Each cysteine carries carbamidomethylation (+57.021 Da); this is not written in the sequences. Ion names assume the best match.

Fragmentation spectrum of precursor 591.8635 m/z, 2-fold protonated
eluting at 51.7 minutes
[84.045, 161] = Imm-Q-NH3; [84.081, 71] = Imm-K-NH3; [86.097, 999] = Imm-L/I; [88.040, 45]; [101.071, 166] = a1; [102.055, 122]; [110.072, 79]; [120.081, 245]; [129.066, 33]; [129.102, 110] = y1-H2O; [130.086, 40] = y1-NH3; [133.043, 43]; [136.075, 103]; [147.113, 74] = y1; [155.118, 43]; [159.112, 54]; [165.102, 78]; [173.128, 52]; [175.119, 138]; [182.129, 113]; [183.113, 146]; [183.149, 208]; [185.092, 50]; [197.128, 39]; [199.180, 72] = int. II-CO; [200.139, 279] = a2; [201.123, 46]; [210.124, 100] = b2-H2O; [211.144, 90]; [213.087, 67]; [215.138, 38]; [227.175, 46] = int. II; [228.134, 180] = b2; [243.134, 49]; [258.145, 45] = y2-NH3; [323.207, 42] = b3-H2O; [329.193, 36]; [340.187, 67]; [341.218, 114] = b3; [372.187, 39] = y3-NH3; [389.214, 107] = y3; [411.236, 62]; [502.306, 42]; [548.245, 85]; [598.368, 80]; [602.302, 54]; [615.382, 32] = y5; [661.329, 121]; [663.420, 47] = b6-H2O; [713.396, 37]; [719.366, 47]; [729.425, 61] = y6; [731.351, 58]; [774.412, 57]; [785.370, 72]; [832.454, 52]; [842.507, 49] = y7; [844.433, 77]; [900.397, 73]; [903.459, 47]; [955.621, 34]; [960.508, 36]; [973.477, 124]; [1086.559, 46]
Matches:
1. QVIINLINQK	99%
Molecular formula: C53H95N15O15; Monoisotopic mass: 1181.7132 Da; Mass error: -0.6 ppm; Explained intensity: 47%; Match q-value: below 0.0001; Species: Homo sapiens; Order not fixed by the main ion series: Q1-V2, N8-Q9

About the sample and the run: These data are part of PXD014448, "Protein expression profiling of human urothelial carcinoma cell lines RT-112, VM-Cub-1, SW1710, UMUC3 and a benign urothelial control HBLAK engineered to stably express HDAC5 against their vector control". Sample organism: Homo sapiens. Cleaved with trypsin. Note that the data were acquired on Q Exactive with HCD fragmentation.